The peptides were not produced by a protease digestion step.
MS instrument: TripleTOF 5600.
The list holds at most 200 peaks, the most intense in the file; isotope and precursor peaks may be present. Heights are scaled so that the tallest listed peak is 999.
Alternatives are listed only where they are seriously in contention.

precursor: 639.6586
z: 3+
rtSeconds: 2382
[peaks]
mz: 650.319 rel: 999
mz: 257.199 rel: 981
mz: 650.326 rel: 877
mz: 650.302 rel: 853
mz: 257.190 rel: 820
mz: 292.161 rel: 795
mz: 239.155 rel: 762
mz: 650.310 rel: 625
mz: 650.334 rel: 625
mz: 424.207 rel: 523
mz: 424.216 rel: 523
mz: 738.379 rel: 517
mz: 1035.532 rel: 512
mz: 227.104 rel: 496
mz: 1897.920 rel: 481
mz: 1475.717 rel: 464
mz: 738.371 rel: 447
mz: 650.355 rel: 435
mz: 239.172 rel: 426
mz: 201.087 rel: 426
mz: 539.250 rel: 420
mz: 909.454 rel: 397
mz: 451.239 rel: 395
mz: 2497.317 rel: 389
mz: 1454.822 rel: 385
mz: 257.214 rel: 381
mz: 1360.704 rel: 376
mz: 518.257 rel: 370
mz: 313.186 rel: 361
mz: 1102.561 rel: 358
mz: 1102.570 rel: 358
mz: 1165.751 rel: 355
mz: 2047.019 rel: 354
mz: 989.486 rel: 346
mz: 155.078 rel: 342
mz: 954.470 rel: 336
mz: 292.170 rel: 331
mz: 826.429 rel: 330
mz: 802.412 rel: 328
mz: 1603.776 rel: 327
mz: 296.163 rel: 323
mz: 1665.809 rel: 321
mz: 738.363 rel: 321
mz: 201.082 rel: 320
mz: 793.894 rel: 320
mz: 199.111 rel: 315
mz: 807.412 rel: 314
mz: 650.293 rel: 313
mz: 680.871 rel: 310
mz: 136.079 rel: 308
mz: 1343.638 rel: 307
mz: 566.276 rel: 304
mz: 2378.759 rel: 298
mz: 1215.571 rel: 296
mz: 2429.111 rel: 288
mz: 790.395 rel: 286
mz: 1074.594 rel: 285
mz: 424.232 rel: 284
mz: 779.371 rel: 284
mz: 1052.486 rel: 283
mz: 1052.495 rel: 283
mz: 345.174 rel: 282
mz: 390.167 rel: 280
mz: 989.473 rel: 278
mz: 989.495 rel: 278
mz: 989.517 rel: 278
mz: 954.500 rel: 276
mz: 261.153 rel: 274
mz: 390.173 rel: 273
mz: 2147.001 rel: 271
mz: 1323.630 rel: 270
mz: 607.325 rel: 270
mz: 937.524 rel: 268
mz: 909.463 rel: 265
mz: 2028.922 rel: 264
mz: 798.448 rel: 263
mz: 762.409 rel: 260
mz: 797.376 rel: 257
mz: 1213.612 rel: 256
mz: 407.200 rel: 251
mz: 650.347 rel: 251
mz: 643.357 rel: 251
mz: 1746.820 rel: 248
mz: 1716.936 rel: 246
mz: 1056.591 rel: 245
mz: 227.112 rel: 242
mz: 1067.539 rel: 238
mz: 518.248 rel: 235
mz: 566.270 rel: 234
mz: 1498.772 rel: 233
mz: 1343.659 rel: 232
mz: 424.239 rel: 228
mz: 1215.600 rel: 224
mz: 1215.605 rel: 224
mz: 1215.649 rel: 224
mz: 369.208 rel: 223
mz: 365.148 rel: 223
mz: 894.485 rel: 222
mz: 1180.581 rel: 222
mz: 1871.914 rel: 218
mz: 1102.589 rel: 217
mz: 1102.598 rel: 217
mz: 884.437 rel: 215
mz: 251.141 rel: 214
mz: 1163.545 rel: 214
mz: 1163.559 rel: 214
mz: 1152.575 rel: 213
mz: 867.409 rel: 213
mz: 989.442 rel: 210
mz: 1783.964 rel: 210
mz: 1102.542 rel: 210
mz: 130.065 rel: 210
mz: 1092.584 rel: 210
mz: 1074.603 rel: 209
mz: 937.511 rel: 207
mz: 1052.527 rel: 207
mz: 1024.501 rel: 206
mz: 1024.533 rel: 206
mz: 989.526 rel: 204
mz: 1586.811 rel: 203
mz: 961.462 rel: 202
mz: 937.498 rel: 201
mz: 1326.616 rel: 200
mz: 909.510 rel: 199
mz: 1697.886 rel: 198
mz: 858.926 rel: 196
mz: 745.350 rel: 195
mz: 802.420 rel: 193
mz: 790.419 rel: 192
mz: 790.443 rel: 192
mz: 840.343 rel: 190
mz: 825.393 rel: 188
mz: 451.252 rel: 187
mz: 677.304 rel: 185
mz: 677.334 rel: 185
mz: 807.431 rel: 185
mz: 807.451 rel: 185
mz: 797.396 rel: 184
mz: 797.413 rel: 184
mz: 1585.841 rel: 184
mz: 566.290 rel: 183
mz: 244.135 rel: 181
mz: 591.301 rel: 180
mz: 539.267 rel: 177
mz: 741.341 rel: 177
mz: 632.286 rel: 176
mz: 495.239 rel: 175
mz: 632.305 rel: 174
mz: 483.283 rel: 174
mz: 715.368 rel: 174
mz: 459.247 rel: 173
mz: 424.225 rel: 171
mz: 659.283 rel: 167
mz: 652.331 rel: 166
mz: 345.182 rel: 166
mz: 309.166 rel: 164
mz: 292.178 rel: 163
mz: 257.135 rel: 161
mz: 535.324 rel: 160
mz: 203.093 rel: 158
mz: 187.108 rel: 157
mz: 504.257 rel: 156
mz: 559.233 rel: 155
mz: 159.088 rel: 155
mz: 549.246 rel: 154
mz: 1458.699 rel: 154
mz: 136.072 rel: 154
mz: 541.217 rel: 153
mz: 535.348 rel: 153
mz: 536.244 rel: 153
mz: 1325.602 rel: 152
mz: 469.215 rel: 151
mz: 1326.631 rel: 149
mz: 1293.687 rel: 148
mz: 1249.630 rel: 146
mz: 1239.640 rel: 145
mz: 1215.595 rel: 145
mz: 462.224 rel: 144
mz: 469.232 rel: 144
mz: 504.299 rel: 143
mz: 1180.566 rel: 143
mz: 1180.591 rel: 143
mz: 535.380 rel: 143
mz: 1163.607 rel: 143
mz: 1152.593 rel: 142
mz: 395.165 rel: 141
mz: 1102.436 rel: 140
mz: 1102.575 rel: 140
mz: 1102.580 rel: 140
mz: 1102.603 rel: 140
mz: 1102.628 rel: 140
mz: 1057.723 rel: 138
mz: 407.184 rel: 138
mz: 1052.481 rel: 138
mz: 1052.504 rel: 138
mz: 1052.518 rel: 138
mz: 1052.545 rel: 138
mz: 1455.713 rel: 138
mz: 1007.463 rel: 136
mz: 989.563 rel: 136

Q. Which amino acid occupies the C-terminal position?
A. N = asparagine.

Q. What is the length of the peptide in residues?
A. It has 15 residues.

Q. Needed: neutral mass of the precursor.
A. 1915.954 Da = 3 × (m/z − 1.00728).

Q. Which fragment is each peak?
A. 261.153 (y2 +KN); 424.216 (y3 +Y); 650.310 (y5 +PE); 797.376 (y6 +F); 1213.612 (y9 +FRL); 607.325 (y9++); 1360.704 (y10 +F); 680.871 (y10++); 1475.717 (y11 +D); 738.371 (y11++); 1603.776 (y12 +Q); 802.412 (y12++); 1716.936 (y13 +L); 858.926 (y13++); 894.485 (y14++ +A); 201.087 (b2 +EA); 1007.463 (b8); 504.257 (b8++); 244.135 (y2-NH3); 407.200 (y3-NH3); 536.244 (y4-NH3); 632.305 (y5-H2O); 779.371 (y6-H2O); 1343.659 (y10-NH3); 1458.699 (y11-NH3); 1585.841 (y12-H2O); 1586.811 (y12-NH3); 793.894 (y12-NH3++); 296.163 (b3-H2O); 539.250 (b5-H2O); 989.486 (b8-H2O); 495.239 (b8-H2O++); 1102.570 (b9-H2O); 1249.630 (b10-H2O); 884.437 (b14-NH3++); 313.186 (int. ALQ); 390.167 (int. PEY); 451.239 (int. FFR); 518.257 (int. PEYK); 566.270 (int. DFFR)

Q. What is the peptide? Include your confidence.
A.
1) EALQDFFRLFPEYKN | 0.99

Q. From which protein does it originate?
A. Lysosomal protective protein (CTSA, P10619), residues 155 to 169.

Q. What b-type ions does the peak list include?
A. b2 and b8.

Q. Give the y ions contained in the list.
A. y2, y3, y5, y6, y9, y10, y11, y12, y13 and y14.

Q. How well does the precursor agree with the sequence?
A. By calculation the m/z is 639.6562, which means an error of +3.7 ppm.